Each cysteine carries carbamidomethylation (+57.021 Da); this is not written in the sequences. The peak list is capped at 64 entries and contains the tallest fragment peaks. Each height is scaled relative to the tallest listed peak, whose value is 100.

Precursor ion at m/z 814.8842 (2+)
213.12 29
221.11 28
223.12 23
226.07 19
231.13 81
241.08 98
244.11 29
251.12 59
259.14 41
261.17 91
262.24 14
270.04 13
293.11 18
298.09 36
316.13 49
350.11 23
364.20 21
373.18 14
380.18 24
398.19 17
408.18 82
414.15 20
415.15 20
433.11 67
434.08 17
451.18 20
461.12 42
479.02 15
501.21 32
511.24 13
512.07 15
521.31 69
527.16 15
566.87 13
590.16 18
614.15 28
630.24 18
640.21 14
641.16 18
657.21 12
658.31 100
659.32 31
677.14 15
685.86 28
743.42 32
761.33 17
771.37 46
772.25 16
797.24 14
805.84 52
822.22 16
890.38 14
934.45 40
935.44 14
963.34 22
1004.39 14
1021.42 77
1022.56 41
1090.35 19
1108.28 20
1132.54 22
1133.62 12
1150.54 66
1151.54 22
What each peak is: {"261.17": "y2 +NK", "408.18": "y3 +F", "521.31": "y4 +L", "658.31": "y5 +H", "771.37": "y6 +L", "934.45": "y7 +Y", "1021.42": "y8 +S", "511.24": "y8++", "1150.54": "y9 +E", "685.86": "y11++ +GY", "259.14": "b2 +EE", "316.13": "b3 +G", "479.02": "b4 +Y", "1108.28": "b9", "244.11": "y2-NH3", "1132.54": "y9-H2O", "241.08": "b2-H2O", "298.09": "b3-H2O", "461.12": "b4-H2O", "590.16": "b5-H2O", "1090.35": "b9-H2O", "231.13": "a2", "451.18": "a4", "805.84": "p-H2O++", "659.32": "y5 isotope", "772.25": "y6 isotope", "935.44": "y7 isotope", "1022.56": "y8 isotope", "1133.62": "y9-H2O isotope", "1151.54": "y9 isotope"}
Proposed peptide: EEGYESYLHLFNK (firm, 99%)
Theoretical neutral mass: 1627.7518 Da | Precursor mass error: +1.2 ppm | Matched intensity: 64% | Precursor neutral mass: 1627.754 Da

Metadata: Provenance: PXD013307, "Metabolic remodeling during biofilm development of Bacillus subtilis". In terms of species, the sample is from Bacillus subtilis subsp. subtilis NCIB 3610 = ATCC 6051 = DSM 10. Conditions of this sample: strain: NCIB 3610; material: pellicle biofilm cells; time: 32 h. Proteolysis was carried out with trypsin. Fragmentation method: HCD. Low-resolution MS/MS; allow 0.5 m/z on fragment masses.